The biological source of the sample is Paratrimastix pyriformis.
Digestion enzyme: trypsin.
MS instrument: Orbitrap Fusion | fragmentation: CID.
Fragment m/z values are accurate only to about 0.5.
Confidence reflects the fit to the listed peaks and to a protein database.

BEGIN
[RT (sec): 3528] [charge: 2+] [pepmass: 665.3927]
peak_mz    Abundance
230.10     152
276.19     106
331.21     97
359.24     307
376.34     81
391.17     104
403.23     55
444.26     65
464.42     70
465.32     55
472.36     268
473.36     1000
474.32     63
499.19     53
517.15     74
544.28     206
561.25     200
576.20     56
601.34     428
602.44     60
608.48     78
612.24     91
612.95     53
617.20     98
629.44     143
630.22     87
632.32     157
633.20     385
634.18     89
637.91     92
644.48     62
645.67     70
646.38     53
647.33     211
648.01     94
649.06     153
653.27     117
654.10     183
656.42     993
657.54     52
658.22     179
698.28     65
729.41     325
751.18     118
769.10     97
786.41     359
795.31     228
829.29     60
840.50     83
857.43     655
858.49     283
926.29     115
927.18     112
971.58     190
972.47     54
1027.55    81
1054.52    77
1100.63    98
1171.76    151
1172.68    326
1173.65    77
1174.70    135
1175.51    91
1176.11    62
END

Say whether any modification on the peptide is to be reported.
Yes, the peptide carries a TMT 6/10/11-plex tag on the N-terminus and a TMT 6/10/11-plex tag on K8.

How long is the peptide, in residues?
8 residues in total.

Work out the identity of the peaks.
376.34 y1+ | 473.36 y2+ | 544.28 y3+ | 729.41 y5+ | 858.49 y6+ | 971.58 y7+ | 359.24 b1+ | 472.36 b2+ | 601.34 b3+ | 658.22 b4+ | 786.41 b5+ | 857.43 b6+ | 331.21 a1+ | 444.26 a2+ | 840.50 y6-H2O+ or b6-NH3+ | 656.42 precursor-H2O++ | 474.32 y2+ isotope | 602.44 b3+ isotope | 972.47 y7+ isotope

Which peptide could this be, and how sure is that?
[+229.1629]-EIEGQAPK[+229.1629], probability 99%

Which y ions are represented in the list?
y1, y2, y3, y5, y6 and y7.

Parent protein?
Flagella associated protein (PAPYR_3879, A0ABQ8ULT4), residues 891 to 898.